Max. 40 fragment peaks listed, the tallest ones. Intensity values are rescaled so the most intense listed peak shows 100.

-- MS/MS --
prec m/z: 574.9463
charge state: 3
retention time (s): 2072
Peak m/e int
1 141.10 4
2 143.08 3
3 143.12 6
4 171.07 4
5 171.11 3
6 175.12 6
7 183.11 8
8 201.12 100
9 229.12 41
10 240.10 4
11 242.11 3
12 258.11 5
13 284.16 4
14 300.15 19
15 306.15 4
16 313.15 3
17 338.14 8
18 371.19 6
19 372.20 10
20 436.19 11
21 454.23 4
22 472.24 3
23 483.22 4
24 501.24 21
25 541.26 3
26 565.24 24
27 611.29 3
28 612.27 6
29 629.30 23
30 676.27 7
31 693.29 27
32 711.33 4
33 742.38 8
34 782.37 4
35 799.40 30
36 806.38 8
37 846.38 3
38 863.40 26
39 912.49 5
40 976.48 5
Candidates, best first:
1. DLAATSSTLGLQENM(+15.99)R (99%)
Mods: oxidation on M15
Elemental formula: C69H119N21O28S
Monoisotopic mass: 1721.8254 Da
Mass error: -4.8 ppm
Cleavages seen: 11 of 15
Source protein: P2X purinoceptor 1 (P2RX1, P51575)
Protein positions: 382-397
Protein's organism: Homo sapiens
Observed mass: 1721.817 Da
Explained peaks: internal AA 143.08 | internal LG-CO 143.12 | internal LG 171.11 | y1 175.12 | a2 201.12 | b2 229.12 | internal QE-H2O 240.10 | internal QE 258.11 | b3 300.15 | y5-H2O^2 338.14 | b4 371.19 | y3-CH4SO 372.20 | y3 436.19 | b5-H2O 454.23 | b5 472.24 | y4-CH4SO 501.24 | b6-H2O 541.26 | y4 565.24 | y5-CH4SO 629.30 | y5-NH3 676.27 | y5 693.29 | y6-CH4SO 742.38 | y7-CH4SO 799.40 | y6 806.38 | y7-NH3 846.38 | y7 863.40 | y8-CH4SO 912.49 | y8 976.48

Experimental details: The specimen is from Homo sapiens. Protease for the digest: trypsin. These are HCD spectra.